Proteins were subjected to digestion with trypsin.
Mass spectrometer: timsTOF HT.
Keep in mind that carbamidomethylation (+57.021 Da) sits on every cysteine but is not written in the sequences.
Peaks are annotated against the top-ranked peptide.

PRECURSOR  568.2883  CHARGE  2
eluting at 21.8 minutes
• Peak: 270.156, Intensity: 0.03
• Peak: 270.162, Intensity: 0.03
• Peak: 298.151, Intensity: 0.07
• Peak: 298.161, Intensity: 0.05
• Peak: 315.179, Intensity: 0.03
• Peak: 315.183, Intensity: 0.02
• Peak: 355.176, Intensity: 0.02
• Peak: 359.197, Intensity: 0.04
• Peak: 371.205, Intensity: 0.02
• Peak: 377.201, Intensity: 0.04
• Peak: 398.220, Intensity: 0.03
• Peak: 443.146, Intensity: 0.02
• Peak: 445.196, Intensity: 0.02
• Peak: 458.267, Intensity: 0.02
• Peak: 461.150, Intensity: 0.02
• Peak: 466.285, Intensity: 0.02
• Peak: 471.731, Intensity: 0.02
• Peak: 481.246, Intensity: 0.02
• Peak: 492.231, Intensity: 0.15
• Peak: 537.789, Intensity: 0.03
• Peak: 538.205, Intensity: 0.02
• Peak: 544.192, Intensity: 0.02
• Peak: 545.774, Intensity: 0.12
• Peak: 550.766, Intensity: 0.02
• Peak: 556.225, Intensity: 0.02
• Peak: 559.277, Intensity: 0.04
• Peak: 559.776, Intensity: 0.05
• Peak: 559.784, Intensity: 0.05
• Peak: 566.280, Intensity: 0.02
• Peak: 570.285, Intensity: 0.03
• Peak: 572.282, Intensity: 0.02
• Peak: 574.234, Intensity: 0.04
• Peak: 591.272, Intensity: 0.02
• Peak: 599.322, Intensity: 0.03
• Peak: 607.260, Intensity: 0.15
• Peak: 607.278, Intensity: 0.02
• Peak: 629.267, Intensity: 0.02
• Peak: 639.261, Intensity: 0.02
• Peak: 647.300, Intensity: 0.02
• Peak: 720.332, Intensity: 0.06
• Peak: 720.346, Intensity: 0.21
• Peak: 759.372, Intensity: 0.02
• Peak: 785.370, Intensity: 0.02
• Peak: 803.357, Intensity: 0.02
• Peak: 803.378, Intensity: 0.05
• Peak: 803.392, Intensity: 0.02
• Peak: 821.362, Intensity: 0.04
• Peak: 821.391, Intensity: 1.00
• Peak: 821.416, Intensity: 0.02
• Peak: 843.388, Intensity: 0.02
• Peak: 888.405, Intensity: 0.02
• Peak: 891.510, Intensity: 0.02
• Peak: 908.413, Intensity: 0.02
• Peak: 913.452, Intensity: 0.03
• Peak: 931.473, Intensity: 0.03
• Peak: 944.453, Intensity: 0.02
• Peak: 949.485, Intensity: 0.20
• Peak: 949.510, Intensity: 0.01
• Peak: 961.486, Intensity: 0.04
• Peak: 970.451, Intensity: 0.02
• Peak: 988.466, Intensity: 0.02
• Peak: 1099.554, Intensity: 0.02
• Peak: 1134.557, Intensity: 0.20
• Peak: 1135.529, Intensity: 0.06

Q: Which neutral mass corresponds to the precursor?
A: (m/z − 1.00728) × 2 = 1134.562 Da.

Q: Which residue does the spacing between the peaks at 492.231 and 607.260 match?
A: A residue mass of 115.027, that of aspartate (D), matches the observed gap of 115.029.

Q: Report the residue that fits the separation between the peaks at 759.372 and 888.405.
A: The peaks are 129.033 apart, matching glutamate (E) with residue mass 129.043.

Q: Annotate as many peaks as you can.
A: 377.201 y3 +ETK, 492.231 y4 +D, 607.260 y5 +D, 720.346 y6 +I, 821.391 y7 +T, 949.485 y8 +K, 315.183 b2 +WK, 759.372 b6, 888.405 b7 +E, 359.197 y3-H2O, 803.378 y7-H2O, 931.473 y8-H2O, 298.151 b2-NH3, 398.220 b3-H2O, 559.277 prec-H2O++, 559.776 prec-NH3++, 445.196 internal TIDD, 461.150 internal DDET

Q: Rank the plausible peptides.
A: {"WKTIDDETK": "99%"}